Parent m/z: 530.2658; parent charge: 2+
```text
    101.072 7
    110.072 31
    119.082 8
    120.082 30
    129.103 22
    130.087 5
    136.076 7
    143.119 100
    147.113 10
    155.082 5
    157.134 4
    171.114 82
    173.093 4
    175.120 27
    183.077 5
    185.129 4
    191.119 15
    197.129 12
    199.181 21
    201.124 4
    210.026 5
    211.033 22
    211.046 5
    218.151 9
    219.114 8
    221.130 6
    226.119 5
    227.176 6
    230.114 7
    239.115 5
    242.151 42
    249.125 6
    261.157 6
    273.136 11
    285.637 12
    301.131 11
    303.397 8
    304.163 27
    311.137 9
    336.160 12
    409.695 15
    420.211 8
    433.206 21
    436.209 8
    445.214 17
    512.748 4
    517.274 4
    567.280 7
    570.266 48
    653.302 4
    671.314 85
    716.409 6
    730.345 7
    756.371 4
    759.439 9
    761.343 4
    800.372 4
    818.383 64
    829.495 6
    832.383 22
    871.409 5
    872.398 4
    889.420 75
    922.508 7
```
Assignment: GLAFTHEER
Confidence: 99%
Other contenders: none close
PTMs: none
Formula: C46H70N14O15
Calculated mass: 1058.5145 Da
Error: +2.4 ppm
Intensity explained: 72%
Backbone bonds with an ion: 7 of 8
Order not shown by the fragments: G1-L2
Matched peaks: 175.12 y_1+, 304.16 y_2+, 433.21 y_3+, 570.27 y_4+, 285.64 y_4++, 671.31 y_5+, 336.16 y_5++, 818.38 y_6+, 409.70 y_6++, 889.42 y_7+, 445.21 y_7++, 171.11 b_2+, 242.15 b_3+, 756.37 b_7+, 653.30 y_5-H2O+, 800.37 y_6-H2O+, 871.41 y_7-H2O+, 872.40 y_7-NH3+, 436.21 y_7-H2O++, 143.12 a_2+, 157.13 int. LA-CO, 185.13 int. LA, 191.12 int. AF-CO, 219.11 int. AF, 221.13 int. FT-CO, 239.12 int. TH, 249.13 int. FT, 110.07 immonium H, 120.08 immonium F

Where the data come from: The analysed material came from Drosophila melanogaster. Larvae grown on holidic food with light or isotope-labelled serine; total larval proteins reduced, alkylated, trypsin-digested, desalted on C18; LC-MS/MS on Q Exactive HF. The proteins underwent trypsin digestion. Fragmentation mode: HCD.